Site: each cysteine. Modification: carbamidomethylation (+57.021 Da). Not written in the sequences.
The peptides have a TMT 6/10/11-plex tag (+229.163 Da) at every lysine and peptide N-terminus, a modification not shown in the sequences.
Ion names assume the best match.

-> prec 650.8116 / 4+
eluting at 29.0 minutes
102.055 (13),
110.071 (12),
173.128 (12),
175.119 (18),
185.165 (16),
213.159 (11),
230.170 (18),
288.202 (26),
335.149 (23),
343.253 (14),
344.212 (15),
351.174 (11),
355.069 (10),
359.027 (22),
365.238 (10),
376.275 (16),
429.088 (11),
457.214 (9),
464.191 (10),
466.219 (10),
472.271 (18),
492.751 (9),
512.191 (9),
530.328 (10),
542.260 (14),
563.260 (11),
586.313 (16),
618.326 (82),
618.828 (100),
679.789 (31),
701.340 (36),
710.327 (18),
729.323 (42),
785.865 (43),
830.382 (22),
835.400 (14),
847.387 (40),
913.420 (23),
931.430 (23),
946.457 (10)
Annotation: 175.119 y1, 335.149 y2, 464.191 y3, 563.260 y4, 710.327 y5, 847.387 y6, 946.457 y7, 542.260 y8^2, 679.789 y10^2, 729.323 y11^2, 785.865 y12^2, 835.400 y13^2, 344.212 b1, 472.271 b2, 586.313 b3, 701.340 b4, 830.382 b5, 931.430 b6, 913.420 b6-H2O, 185.165 internal VL-CO, 213.159 internal VL, 512.191 internal VCDH, 102.055 E immonium, 110.071 H immonium, 230.170 whole tag
Assignment: NQNDETVLVCDHVHFVECR (prob. 99%)
Theoretical neutral mass: 2599.2110 Da
Precursor mass error: +2.4 ppm
Intensity explained: 59%
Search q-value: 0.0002
Protein's organism: Oceanidesulfovibrio marinus
Precursor neutral mass: 2599.217 Da

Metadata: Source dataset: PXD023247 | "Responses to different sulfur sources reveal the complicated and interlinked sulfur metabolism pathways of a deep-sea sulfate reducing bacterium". This one is from Oceanidesulfovibrio marinus. Sample conditions: run type: fraction series; strain: CS1; material: cells. Proteins were subjected to digestion with trypsin. Measured on Q Exactive Plus (HCD).